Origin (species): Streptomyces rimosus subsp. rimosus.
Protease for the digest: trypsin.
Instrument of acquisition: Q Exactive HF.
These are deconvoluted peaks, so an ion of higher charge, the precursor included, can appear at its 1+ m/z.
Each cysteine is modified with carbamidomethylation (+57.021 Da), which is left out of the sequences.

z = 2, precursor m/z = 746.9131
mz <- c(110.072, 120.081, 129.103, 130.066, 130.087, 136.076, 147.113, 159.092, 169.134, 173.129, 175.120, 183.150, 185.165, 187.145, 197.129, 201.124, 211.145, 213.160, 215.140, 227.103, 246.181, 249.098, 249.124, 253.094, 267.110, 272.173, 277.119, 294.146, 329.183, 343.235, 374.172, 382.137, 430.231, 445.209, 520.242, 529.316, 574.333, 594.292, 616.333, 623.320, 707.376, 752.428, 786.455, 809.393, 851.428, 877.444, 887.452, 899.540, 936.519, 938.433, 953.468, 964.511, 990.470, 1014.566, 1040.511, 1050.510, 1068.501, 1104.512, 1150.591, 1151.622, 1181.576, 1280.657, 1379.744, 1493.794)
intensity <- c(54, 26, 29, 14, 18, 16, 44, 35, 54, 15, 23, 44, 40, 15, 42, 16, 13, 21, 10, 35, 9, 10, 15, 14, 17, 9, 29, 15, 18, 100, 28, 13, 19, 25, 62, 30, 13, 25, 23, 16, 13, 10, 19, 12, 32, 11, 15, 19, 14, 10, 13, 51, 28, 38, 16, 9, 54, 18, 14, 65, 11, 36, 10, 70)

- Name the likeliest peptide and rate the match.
  LVEHDISGIWPVK (99%)

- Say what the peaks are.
    147.113 y1+
  246.181 y2+
  343.235 y3+
  529.316 y4+
  786.455 y7+
  899.540 y8+
  1014.566 y9+
  1151.622 y10+
  1280.657 y11+
  1379.744 y12+
  213.160 b2+
  594.292 b5+
  707.376 b6+
  851.428 b8+
  964.511 b9+
  1150.591 b10+
  129.103 y1-H2O+
  130.087 y1-NH3+
  185.165 a2+
  936.519 a9+
  169.134 internal-PV-CO
  173.129 internal-IS-CO
  197.129 internal-PV
  201.124 internal-IS
  249.098 internal-EH-H2O
  253.094 internal-HD
  267.110 internal-EH
  382.137 internal-EHD
  110.072 immonium H
  159.092 immonium W

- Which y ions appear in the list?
  y1, y2, y3, y4, y7, y8, y9, y10, y11 and y12.